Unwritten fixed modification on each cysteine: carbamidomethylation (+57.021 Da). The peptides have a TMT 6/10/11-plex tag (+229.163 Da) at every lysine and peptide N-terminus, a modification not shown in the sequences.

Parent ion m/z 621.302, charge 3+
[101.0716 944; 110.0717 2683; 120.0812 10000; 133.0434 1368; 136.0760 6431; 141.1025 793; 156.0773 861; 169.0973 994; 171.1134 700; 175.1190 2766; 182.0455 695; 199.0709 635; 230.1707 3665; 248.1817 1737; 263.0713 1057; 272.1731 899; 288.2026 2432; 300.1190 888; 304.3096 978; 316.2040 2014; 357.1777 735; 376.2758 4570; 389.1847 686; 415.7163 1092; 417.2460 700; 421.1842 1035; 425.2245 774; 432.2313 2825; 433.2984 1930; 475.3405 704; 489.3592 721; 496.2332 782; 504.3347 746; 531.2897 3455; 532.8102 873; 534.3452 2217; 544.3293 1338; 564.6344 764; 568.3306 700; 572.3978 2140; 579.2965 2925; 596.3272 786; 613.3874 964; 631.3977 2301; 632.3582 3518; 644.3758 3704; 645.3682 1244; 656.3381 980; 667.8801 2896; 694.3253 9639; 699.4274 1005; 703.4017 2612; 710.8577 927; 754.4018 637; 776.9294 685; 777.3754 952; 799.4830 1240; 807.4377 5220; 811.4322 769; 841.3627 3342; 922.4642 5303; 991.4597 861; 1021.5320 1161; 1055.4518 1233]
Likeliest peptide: SDFDM(ox)VDYLNELR
ID confidence: high
Calculated monoisotopic mass: 1860.8767 Da | Matched intensity: 53% | From protein: Importin subunit beta-1 (Kpnb1, P52296) | Residues: 749-761 | Taxon: Rattus norvegicus | Observed mass: 1860.884 Da
Peak assignments:
[101.0716 944 "?"; 110.0717 2683 "?"; 120.0812 10000 "imm(F)"; 133.0434 1368 "?"; 136.0760 6431 "imm(Y)"; 141.1025 793 "?"; 156.0773 861 "?"; 169.0973 994 "?"; 171.1134 700 "?"; 175.1190 2766 "y1"; 182.0455 695 "?"; 199.0709 635 "?"; 230.1707 3665 "intact tag"; 248.1817 1737 "?"; 263.0713 1057 "int. DM(ox)"; 272.1731 899 "?"; 288.2026 2432 "y2"; 300.1190 888 "?"; 304.3096 978 "?"; 316.2040 2014 "?"; 357.1777 735 "int. LNE"; 376.2758 4570 "?"; 389.1847 686 "?"; 415.7163 1092 "?"; 417.2460 700 "y3"; 421.1842 1035 "?"; 425.2245 774 "?"; 432.2313 2825 "b2"; 433.2984 1930 "?"; 475.3405 704 "?"; 489.3592 721 "?"; 496.2332 782 "?"; 504.3347 746 "?"; 531.2897 3455 "y4"; 532.8102 873 "?"; 534.3452 2217 "?"; 544.3293 1338 "?"; 564.6344 764 "?"; 568.3306 700 "?"; 572.3978 2140 "?"; 579.2965 2925 "b3"; 596.3272 786 "?"; 613.3874 964 "?"; 631.3977 2301 "?"; 632.3582 3518 "?"; 644.3758 3704 "y5"; 645.3682 1244 "?"; 656.3381 980 "?"; 667.8801 2896 "?"; 694.3253 9639 "b4"; 699.4274 1005 "?"; 703.4017 2612 "?"; 710.8577 927 "?"; 754.4018 637 "?"; 776.9294 685 "?"; 777.3754 952 "?"; 799.4830 1240 "?"; 807.4377 5220 "y6"; 811.4322 769 "?"; 841.3627 3342 "b5"; 922.4642 5303 "y7"; 991.4597 861 "b7-64"; 1021.5320 1161 "y8"; 1055.4518 1233 "b7"]

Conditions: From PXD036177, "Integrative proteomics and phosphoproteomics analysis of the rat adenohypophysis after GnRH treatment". The biological material was derived from Rattus norvegicus. Sample details: material: adenohypophysis; multiplexed conditions: negative control and GnRH (gonadorelin) treated. Cleaved with trypsin. Instrument = Q Exactive HF; fragmentation = HCD.